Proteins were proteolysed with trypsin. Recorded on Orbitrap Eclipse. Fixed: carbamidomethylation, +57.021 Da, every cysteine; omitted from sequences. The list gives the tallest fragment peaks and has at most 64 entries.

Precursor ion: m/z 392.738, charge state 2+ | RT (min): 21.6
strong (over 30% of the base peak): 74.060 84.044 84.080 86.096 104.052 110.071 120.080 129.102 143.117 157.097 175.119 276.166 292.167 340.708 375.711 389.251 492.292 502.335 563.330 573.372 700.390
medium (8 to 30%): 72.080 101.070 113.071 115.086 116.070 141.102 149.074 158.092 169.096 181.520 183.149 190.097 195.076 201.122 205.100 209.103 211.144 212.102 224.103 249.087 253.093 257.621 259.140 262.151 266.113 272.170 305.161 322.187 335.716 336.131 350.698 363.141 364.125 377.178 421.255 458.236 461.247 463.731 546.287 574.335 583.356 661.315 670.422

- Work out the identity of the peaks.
  * 175.12 = y1
* 276.17 = y2
* 389.25 = y3
* 502.34 = y4
* 573.37 = y5
* 670.42 = y6
* 335.72 = y6²⁺
* 212.10 = b2
* 158.09 = y1-NH3
* 259.14 = y2-NH3
* 195.08 = b2-NH3
* 266.11 = b3-NH3
* 74.06 = imm T
* 86.10 = imm L/I

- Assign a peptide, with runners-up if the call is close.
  {"NPAILTR": "99%"}
Probable co-eluting peptide: TMQDHAAVFR, 3+, precursor 392.53. Ions: y2 322.19, y3 421.26, y4 492.29, y5 563.33, y6 700.39